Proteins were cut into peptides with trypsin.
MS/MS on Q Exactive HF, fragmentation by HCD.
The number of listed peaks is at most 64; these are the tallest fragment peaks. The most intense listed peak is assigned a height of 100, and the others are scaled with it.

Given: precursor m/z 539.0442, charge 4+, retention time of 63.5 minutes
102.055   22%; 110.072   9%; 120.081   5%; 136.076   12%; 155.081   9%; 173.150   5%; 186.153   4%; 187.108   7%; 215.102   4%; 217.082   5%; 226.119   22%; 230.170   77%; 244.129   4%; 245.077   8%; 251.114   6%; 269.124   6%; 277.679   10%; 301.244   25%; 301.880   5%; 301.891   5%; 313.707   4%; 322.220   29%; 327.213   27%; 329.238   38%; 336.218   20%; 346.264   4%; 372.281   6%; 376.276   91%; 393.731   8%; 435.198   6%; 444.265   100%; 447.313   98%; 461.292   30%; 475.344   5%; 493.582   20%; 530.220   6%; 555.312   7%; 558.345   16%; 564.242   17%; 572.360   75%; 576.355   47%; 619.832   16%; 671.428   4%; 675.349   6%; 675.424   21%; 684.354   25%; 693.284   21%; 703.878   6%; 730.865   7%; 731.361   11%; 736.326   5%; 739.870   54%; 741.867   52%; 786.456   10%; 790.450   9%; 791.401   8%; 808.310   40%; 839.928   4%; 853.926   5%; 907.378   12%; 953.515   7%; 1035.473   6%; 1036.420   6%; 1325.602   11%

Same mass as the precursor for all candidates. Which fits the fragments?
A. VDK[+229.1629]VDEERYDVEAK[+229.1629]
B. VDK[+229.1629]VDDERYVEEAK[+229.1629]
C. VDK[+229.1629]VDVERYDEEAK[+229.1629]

VDK[+229.1629]VDEERYDVEAK[+229.1629] (A).

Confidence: 99%
Peak annotations:
376.28 → y1 +K[+229.1629]
447.31 → y2 +A
576.36 → y3 +E
675.42 → y4 +V
790.45 → y5 +D
953.52 → y6 +Y
555.31 → y7²⁺ +R
619.83 → y8²⁺ +E
684.35 → y9²⁺ +E
741.87 → y10²⁺ +D
791.40 → y11²⁺ +V
215.10 → b2 +VD
572.36 → b3 +K[+229.1629]
671.43 → b4 +V
336.22 → b4²⁺
786.46 → b5 +D
393.73 → b5²⁺
739.87 → b10²⁺
493.58 → b10³⁺
853.93 → b12²⁺ +VE
558.35 → y3-H2O
675.35 → y9-H2O²⁺
277.68 → b3-H2O²⁺
327.21 → b4-H2O²⁺
730.87 → b10-H2O²⁺
731.36 → b10-NH3²⁺
187.11 → a2
217.08 → int DE-CO
245.08 → int DE
435.20 → int RYD
530.22 → int DEER
564.24 → int ERYD
102.06 → E immonium
136.08 → Y immonium
230.17 → whole tag